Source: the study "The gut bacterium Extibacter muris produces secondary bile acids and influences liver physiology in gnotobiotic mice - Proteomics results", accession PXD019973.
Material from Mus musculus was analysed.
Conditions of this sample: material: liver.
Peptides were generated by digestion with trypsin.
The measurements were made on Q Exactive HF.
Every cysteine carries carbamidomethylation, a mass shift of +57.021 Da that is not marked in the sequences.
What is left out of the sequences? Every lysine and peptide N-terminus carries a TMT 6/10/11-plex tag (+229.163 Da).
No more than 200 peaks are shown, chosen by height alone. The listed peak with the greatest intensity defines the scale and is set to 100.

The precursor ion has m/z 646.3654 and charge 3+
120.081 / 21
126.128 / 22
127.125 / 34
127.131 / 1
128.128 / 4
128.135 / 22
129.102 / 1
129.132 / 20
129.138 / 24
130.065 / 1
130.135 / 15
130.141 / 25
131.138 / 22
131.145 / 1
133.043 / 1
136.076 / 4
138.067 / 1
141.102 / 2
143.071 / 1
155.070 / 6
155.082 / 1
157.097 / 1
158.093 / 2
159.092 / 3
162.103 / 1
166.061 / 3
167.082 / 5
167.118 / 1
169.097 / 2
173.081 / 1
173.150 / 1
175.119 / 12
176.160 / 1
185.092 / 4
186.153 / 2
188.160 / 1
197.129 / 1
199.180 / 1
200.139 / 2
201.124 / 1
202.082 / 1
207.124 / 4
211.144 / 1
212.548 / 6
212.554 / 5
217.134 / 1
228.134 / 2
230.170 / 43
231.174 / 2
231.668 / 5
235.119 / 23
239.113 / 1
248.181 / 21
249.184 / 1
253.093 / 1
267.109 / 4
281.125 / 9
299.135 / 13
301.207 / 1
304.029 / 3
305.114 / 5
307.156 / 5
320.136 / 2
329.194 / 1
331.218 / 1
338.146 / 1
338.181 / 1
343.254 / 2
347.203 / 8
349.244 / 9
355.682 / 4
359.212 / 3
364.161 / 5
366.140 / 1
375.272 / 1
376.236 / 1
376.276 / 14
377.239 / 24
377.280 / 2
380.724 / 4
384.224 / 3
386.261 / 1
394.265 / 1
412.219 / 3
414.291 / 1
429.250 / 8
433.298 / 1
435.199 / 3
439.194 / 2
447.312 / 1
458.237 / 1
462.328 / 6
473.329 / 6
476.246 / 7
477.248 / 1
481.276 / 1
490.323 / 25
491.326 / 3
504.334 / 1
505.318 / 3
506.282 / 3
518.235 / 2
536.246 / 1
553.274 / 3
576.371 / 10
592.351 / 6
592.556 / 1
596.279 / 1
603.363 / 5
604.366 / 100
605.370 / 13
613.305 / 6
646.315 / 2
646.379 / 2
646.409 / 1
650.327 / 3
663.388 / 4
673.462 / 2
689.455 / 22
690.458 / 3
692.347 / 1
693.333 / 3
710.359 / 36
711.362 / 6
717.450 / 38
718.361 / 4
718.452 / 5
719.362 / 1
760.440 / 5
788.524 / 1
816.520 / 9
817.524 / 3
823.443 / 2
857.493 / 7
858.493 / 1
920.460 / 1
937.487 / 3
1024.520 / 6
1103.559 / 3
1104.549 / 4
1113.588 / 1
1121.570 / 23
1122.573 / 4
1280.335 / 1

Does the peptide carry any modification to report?
No, there is none to report.

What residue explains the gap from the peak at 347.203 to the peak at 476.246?
A residue mass of 129.043, that of glutamate (E), matches the observed gap of 129.043.

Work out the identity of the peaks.
120.08  imm F
126.13  reporter
127.13  reporter
127.13  reporter
128.13  reporter
128.14  reporter
129.13  reporter
129.14  reporter
130.14  reporter
130.14  reporter
131.14  reporter
131.15  reporter
157.10  internal-PS-CO
158.09  y1-NH3+
167.08  internal-PS-H2O
175.12  y1+
185.09  internal-PS
197.13  internal-VP
200.14  internal-IN-CO
202.08  internal-SN
207.12  internal-PH-CO
211.14  internal-LP
228.13  internal-IN
230.17  intact tag
231.17  intact tag iso1
235.12  internal-PH
239.11  internal-HE-CO
267.11  internal-HE
281.13  internal-PSN-H2O
299.14  internal-PSN
307.16  y5++
320.14  internal-HEA-H2O
329.19  y3-H2O+
338.15  internal-HEA
347.20  y3+
349.24  a1+
355.68  y6++
364.16  internal-PHE
377.24  b1+
412.22  internal-PSNL
435.20  internal-PHEA
439.19  internal-HEAT
458.24  y4-H2O+
462.33  a2+
476.25  y4+
477.25  internal-LPHE
490.32  b2+
491.33  b2+ iso1
536.25  internal-PHEAT
576.37  a3+
596.28  y5-NH3+
604.37  b3+
605.37  b3+ iso1
613.31  y5+
689.46  a4+
690.46  a4+ iso1
692.35  y6-H2O+
693.33  y6-NH3+
710.36  y6+
711.36  y6+ iso1
717.45  b4+
718.45  b4+ iso1
788.52  a5+
816.52  b5+
817.52  b5+ iso1
823.44  y7+
920.46  y8-NH3+
937.49  y8+
1024.52  y9+
1103.56  y10-H2O+
1104.55  y10-NH3+
1121.57  y10+
1122.57  y10+ iso1

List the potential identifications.
* FINLVPSNLPHEATR (confidence 0.99)